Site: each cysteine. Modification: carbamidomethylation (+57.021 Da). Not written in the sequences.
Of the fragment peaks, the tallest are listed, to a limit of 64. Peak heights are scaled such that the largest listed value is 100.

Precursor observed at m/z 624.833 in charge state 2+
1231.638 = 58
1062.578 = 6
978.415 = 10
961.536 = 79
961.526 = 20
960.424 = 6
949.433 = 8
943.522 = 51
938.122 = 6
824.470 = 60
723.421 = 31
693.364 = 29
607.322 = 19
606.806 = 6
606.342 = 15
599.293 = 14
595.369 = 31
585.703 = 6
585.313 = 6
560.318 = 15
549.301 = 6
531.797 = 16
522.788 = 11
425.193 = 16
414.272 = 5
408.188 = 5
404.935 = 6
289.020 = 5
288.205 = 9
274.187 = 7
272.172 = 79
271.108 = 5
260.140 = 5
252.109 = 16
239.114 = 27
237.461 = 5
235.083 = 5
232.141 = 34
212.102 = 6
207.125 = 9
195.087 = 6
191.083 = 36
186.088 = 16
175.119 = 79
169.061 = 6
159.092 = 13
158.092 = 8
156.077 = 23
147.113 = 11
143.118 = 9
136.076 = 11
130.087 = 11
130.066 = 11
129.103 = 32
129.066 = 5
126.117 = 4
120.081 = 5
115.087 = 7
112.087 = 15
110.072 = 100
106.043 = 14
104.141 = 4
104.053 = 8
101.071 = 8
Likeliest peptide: WTHTQGHLLR
Confidence in the match: 99%
PTMs: none
Molecular formula: C56H85N19O14
Matched intensity: 49%
Backbone bonds with an ion: 7 of 9
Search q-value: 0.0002
Observed mass: 1247.651 Da
Annotation:
1231.638 = 58 n/a
1062.578 = 6 y(9)
978.415 = 10 n/a
961.536 = 79 y(8)
961.526 = 20 n/a
960.424 = 6 n/a
949.433 = 8 n/a
943.522 = 51 y(8)-H2O
938.122 = 6 n/a
824.470 = 60 y(7)
723.421 = 31 y(6)
693.364 = 29 n/a
607.322 = 19 n/a
606.806 = 6 n/a
606.342 = 15 n/a
599.293 = 14 n/a
595.369 = 31 y(5)
585.703 = 6 n/a
585.313 = 6 n/a
560.318 = 15 n/a
549.301 = 6 n/a
531.797 = 16 y(9)++
522.788 = 11 y(9)-H2O++
425.193 = 16 b(3)
414.272 = 5 n/a
408.188 = 5 n/a
404.935 = 6 n/a
289.020 = 5 n/a
288.205 = 9 y(2)
274.187 = 7 n/a
272.172 = 79 n/a
271.108 = 5 n/a
260.140 = 5 a(2)
252.109 = 16 n/a
239.114 = 27 internal-TH
237.461 = 5 n/a
235.083 = 5 n/a
232.141 = 34 n/a
212.102 = 6 n/a
207.125 = 9 n/a
195.087 = 6 internal-GH
191.083 = 36 n/a
186.088 = 16 internal-QG
175.119 = 79 y(1)
169.061 = 6 n/a
159.092 = 13 imm(W)
158.092 = 8 y(1)-NH3
156.077 = 23 n/a
147.113 = 11 n/a
143.118 = 9 n/a
136.076 = 11 n/a
130.087 = 11 n/a
130.066 = 11 n/a
129.103 = 32 n/a
129.066 = 5 n/a
126.117 = 4 n/a
120.081 = 5 n/a
115.087 = 7 n/a
112.087 = 15 imm(R-NH3)
110.072 = 100 imm(H)
106.043 = 14 n/a
104.141 = 4 n/a
104.053 = 8 n/a
101.071 = 8 imm(Q)

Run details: The sample is from Streptomyces rimosus subsp. rimosus. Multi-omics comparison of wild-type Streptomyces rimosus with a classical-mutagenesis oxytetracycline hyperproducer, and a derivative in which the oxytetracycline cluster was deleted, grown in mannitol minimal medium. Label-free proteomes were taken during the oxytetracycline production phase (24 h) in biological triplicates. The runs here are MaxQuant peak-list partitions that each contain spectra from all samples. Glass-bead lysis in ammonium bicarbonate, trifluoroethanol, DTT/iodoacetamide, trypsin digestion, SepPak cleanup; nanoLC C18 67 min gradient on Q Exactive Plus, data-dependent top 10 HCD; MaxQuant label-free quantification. The sample: material: cells. The digesting enzyme was trypsin. Where isotope peaks gave a fragment's charge, it was converted to its singly charged m/z.